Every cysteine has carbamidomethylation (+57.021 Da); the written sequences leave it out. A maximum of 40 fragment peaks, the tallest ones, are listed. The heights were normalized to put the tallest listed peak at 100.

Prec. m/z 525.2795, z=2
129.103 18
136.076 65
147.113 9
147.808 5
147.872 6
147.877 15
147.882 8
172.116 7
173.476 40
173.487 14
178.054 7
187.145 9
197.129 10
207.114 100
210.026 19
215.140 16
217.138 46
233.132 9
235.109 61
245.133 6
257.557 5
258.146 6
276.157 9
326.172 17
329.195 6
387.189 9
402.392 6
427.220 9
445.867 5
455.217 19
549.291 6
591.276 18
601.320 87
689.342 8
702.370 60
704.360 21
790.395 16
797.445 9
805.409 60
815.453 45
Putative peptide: AYLTPVEEK
Est. probability: 99%
PTMs: none | Elemental formula: C48H76N10O16 | Monoisotopic mass: 1048.5441 Da | Precursor mass error: +0.4 ppm | Explained intensity: 63% | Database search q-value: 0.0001 | Source protein: DUF465 domain-containing protein (DVU_1375, Q72CA8) | Species: Nitratidesulfovibrio vulgaris | Order not fixed by the main ion series: A1-Y2, P5-E7
Peak identities: y1 +K at 147.113, y2 +E at 276.157, y5 +PVE at 601.320, y6 +T at 702.370, y7 +L at 815.453, b2 +AY at 235.109, y1-18 at 129.103, y2-18 at 258.146, y3-18 at 387.189, y7-18 at 797.445, a2 at 207.114, internal-LT-28 at 187.145, internal-PV at 197.129, internal-LT at 215.140, internal-PVE at 326.172, internal-TPVE at 427.220, internal-PVEE at 455.217, Y immonium at 136.076

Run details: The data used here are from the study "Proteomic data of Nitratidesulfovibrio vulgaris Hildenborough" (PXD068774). organism=Nitratidesulfovibrio vulgaris str. Hildenborough. Sample conditions: strain: Hildenborough DSM 644; material: whole cell pellet; treatment: no sulfamethoxazole; dose: 0 µM; medium: hydrogen, acetate, sulfate; time: day 31, late stationary phase; extract: tryptic digest of crude extract. Protease for the digest: trypsin. How were the spectra acquired? On Orbitrap Fusion, using HCD.